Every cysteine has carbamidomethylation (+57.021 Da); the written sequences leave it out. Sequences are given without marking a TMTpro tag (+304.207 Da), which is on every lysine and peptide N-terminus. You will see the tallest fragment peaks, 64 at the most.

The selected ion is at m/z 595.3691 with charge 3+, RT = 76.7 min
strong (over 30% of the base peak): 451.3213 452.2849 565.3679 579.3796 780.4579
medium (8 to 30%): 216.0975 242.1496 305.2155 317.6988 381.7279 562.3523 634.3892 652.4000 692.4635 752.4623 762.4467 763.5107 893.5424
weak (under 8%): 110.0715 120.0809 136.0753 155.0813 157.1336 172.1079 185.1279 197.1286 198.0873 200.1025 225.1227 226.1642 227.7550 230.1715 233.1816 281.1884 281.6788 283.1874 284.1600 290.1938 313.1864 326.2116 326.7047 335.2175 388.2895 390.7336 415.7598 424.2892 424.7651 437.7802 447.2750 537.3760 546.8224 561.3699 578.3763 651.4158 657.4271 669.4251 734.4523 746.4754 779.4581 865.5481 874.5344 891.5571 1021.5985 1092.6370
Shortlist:
* FISQLQALQK: 99%
Elemental formula: C70[13C]14H140N16[15N]4O21
Calculated monoisotopic mass: 1783.0853 Da
Explained intensity: 80%
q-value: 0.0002
Measured neutral mass: 1783.085 Da
Order not shown by the fragments: none
Marked peaks: imm(F) = 120.0809; int(AL-CO) = 157.1336; int(QA-CO) = 172.1079; int(AL) = 185.1279; int(SQ-H2O) = 198.0873; int(QA) = 200.1025; int(SQ) = 216.0975; y1++ = 226.1642; int(QL) = 242.1496; y2-NH3++ = 281.6788; y2++ = 290.1938; intact tag = 305.2155; int(LQA) = 313.1864; a1 = 424.2892; y1 = 451.3213; b1 = 452.2849; a2 = 537.3760; y2-H2O = 561.3699; y2-NH3 = 562.3523; b2 = 565.3679; y2 = 579.3796; b3-H2O = 634.3892; b3 = 652.4000; y3 = 692.4635; y4-NH3 = 746.4754; a4 = 752.4623; b4-H2O = 762.4467; b4 = 780.4579; a5 = 865.5481; y5-NH3 = 874.5344; y5 = 891.5571; b5 = 893.5424; b6 = 1021.5985; b7 = 1092.6370

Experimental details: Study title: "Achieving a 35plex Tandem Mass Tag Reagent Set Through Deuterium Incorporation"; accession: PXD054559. Sample: Homo sapiens. Experimental condition: material: cells. Protease for the digest: trypsin. Fragmentation mode: HCD.